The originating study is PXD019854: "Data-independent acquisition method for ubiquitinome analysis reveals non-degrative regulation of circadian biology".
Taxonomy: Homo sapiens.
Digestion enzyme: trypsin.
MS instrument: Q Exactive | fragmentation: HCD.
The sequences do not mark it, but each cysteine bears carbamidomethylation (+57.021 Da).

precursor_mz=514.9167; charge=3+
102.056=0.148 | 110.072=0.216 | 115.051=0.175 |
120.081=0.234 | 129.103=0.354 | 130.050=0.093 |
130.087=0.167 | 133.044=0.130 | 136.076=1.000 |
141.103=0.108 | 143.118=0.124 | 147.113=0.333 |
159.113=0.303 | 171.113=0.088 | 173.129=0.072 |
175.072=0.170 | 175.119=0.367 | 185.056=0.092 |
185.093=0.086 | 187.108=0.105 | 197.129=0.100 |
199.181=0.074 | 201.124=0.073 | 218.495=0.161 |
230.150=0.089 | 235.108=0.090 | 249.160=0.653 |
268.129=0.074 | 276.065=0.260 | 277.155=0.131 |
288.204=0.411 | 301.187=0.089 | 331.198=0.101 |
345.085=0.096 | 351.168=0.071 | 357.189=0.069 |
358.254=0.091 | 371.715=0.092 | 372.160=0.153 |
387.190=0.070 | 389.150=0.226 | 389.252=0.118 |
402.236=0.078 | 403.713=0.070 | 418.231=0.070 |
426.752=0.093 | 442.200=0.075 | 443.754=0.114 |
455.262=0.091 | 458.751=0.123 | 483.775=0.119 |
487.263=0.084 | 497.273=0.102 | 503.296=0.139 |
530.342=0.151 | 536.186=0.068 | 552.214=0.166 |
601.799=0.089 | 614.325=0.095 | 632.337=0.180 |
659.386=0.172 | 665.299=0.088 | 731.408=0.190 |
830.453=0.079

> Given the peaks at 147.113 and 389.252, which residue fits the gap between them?
Here the gap is 242.139, a match for lysine (K) with a diglycine remnant of ubiquitin with its residue mass of 242.138.

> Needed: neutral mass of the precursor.
That works out to 1541.728 Da: (m/z − 1.00728) × 3.

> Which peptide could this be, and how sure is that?
YICDLM[Oxidation]VENK[GG]K
Chance of being right: 99%

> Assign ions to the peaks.
136.08 (Y immonium), 249.16 (a2), 129.10 (y1-H2O), 147.11 (y1), 389.15 (int(ICD)), 731.41 (y5), 632.34 (y4), 130.09 (y1-NH3), 552.21 (b4), 102.06 (E immonium), 503.30 (y3), 277.16 (b2), 133.04 (C(cam) immonium), 389.25 (y2), 614.33 (y4-H2O), 665.30 (b5), 487.26 (y7-H2O(2+)), 536.19 (int(CDLM[Oxidation]))

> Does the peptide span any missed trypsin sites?
None.